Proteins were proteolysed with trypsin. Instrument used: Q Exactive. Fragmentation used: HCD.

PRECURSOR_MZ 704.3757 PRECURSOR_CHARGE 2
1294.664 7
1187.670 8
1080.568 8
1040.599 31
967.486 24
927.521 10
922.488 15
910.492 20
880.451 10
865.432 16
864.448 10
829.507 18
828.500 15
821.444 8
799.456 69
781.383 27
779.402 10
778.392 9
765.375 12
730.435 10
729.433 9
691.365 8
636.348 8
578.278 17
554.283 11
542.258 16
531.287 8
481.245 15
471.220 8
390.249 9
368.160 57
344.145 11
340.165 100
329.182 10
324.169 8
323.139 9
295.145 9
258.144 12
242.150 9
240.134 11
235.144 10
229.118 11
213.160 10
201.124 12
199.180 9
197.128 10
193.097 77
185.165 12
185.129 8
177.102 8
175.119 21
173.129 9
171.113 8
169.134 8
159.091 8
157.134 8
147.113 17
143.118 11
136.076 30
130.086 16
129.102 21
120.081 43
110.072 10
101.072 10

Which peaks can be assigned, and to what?
y1 = 147.113, y7 = 799.456, y8 = 927.521, y9 = 1040.599, y10 = 1187.670, b2 = 368.160, b3 = 481.245, y1-H2O = 129.102, y1-NH3 = 130.086, y8-NH3 = 910.492, a1 = 193.097, a2 = 340.165, int PV-CO = 169.134, int LV-CO = 185.165, int PV = 197.128, int VE-CO = 201.124, int LV = 213.160, int VE = 229.118, int LQ = 242.150, int VED = 344.145, int PVEDL = 554.283, immonium Q = 101.072, immonium F = 120.081, immonium Y = 136.076

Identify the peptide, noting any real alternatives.
[+57.0215]-YFLQPVEDLVK
Confidence: 85%

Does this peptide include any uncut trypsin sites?
Zero missed sites.

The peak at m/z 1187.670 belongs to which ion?
The signal at m/z 1187.670 is annotated y10: the last 10 residues (FLQPVEDLVK), charge 1+.

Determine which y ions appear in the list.
y1, y7, y8, y9 and y10.